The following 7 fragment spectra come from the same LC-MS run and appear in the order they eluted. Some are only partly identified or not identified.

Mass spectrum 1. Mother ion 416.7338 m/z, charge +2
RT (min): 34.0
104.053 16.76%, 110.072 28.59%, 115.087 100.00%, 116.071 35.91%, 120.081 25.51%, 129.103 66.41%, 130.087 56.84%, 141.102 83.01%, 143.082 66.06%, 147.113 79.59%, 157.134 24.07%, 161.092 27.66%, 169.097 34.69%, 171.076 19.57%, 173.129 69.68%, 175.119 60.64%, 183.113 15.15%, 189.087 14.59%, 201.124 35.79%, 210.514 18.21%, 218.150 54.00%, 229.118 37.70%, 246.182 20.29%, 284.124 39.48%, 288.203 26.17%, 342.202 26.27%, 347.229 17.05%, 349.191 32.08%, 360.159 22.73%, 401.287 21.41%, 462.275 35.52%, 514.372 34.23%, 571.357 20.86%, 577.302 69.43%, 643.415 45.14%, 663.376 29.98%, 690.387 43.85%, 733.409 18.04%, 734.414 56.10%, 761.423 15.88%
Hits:
1. AAIDLMAK (0.99)
What each peak is: 104.053 = Imm-M, 115.087 = a2, 129.103 = y1-H2O, 130.087 = y1-NH3, 143.082 = b2, 147.113 = y1, 201.124 = y2-NH3, 218.150 = y2, 342.202 = int IDL, 349.191 = y3, 360.159 = int DLM, 462.275 = y4, 577.302 = y5, 690.387 = y6, 761.423 = y7

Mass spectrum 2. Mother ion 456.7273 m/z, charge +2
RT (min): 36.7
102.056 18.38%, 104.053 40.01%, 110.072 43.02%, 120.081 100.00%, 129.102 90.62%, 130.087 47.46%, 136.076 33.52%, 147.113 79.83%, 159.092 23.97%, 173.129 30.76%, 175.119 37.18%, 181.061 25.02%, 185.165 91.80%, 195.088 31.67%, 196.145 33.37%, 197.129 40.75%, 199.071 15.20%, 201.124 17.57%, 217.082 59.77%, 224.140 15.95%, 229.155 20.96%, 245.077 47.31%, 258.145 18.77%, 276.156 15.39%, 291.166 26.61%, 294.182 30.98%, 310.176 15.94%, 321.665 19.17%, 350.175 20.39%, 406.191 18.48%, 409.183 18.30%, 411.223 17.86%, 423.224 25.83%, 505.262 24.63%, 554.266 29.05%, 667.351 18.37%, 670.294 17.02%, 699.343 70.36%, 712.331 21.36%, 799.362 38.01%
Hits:
1. LSWDTYK (0.85)
What each peak is: 129.102 = y1-H2O, 130.087 = y1-NH3, 136.076 = Imm-Y, 147.113 = y1, 159.092 = Imm-W, 173.129 = a2, 201.124 = b2, 310.176 = y2, 411.223 = y3, 712.331 = y5, 799.362 = y6

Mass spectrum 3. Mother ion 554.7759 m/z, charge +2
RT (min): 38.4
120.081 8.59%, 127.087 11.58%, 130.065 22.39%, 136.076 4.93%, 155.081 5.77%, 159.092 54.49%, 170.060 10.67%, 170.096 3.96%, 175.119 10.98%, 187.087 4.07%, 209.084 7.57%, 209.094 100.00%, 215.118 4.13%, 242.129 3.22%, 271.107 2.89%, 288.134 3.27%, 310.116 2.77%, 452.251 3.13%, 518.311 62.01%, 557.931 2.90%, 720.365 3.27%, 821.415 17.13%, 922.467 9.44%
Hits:
1. WTTSDPVFR (0.95)
What each peak is: 120.081 = Imm-F, 159.092 = Imm-W, 175.119 = y1, 288.134 = b2, 518.311 = y4, 720.365 = y6, 821.415 = y7, 922.467 = y8

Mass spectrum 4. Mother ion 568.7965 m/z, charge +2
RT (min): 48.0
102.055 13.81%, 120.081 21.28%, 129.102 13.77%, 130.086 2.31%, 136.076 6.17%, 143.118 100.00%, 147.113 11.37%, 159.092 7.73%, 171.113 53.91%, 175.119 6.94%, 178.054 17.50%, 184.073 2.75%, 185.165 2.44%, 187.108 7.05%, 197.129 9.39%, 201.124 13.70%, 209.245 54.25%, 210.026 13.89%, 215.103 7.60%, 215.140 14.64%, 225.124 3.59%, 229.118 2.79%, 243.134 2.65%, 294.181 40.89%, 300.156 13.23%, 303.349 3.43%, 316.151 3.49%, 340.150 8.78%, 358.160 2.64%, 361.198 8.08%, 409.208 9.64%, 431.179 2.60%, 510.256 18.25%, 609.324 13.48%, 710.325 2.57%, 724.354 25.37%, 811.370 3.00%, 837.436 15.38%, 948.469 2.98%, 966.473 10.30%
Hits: no confident match

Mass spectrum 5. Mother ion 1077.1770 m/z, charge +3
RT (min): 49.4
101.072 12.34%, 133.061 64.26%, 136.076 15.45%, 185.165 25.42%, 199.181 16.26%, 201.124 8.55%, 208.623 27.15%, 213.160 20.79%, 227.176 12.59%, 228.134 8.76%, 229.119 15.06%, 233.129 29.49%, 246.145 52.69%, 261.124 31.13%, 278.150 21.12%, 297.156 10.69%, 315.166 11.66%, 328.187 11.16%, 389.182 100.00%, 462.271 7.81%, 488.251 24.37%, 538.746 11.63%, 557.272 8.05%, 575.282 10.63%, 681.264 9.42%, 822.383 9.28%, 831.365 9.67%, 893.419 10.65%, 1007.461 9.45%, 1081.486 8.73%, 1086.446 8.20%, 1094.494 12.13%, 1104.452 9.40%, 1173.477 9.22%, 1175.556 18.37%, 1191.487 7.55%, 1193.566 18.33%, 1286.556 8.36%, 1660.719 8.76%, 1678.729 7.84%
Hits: none found

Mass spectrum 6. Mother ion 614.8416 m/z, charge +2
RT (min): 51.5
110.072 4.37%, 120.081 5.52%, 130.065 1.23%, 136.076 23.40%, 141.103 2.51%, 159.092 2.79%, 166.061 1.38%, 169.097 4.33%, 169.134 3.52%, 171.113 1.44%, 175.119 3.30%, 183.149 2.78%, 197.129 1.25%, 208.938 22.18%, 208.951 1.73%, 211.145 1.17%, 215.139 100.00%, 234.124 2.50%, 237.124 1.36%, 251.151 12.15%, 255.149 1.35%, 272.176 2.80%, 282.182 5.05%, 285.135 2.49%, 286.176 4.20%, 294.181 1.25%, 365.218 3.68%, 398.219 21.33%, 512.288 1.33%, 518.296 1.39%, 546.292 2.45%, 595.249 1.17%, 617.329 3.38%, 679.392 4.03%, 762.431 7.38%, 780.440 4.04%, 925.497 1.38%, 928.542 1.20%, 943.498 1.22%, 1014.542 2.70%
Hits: not identified

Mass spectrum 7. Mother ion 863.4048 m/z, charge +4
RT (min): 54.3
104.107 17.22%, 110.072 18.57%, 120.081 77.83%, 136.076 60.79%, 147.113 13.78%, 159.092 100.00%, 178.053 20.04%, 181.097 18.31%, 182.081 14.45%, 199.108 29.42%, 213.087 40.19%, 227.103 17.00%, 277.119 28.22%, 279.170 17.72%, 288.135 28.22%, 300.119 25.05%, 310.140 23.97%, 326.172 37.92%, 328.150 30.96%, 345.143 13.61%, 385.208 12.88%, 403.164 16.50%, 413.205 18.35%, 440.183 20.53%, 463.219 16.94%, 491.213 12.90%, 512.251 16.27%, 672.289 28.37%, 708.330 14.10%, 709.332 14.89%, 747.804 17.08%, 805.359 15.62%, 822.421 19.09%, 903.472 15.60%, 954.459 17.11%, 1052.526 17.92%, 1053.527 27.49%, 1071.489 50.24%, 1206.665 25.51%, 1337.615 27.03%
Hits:
1. GTFEYLSPDLWPEANAANHPYAEHSDFLMK (0.60)
What each peak is: 110.072 = Imm-H, 120.081 = Imm-F, 136.076 = Imm-Y, 147.113 = y1, 159.092 = Imm-W, 288.135 = b3-H2O, 300.119 = int SPD, 326.172 = int PDL, 413.205 = int LSPD, 440.183 = int FEY, 463.219 = int SDFL, 512.251 = int PDLW, 1071.489 = y19^2, 1337.615 = y11

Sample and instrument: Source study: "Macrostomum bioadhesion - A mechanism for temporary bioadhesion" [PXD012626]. The sample was prepared from Macrostomum lignano. The study identifies the proteins behind temporary adhesion in the flatworm Macrostomum lignano. Adhesive footprints from intact and tail-amputated worms, deglycosylated tail tissue, and lectin PNA pull-downs with blocked-lectin controls were analysed by LC-MS/MS after digestion with different proteases. The sample: strain: DV1; material: tail tissue; extract: deglycosylated. The protease here was trypsin. The instrument in this experiment was Q Exactive; ions were fragmented by HCD.